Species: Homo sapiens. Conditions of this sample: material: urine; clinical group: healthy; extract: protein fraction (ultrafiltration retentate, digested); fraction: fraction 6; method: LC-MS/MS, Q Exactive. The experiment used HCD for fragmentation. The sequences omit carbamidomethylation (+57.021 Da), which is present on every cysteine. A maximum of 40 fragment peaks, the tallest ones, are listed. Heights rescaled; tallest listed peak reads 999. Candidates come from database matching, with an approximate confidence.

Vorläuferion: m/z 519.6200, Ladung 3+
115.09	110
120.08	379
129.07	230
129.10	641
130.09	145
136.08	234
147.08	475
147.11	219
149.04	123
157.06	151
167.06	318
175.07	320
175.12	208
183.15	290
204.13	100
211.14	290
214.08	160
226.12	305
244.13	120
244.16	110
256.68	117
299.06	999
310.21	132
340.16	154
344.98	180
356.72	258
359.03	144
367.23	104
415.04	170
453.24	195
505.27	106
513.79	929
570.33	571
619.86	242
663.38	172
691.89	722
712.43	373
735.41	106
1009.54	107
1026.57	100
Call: SSGSVLPLGELEGRR
ID confidence: 99%
Lower-ranked matches: none
Observed mass: 1555.838 Da
Fragment matches:
513.79,y9++
691.89,y13++
570.33,y10++
147.08,a2
175.07,b2
226.12,int. GSV-H2O
183.15,int. LP-CO
211.14,int. LP
619.86,y11++
175.12,y1
663.38,y12++
214.08,b3-H2O
157.06,b2-H2O
310.21,int. VLP
244.13,int. GSV
1009.54,y9-NH3
735.41,y14++
505.27,y9-NH3++
1026.57,y9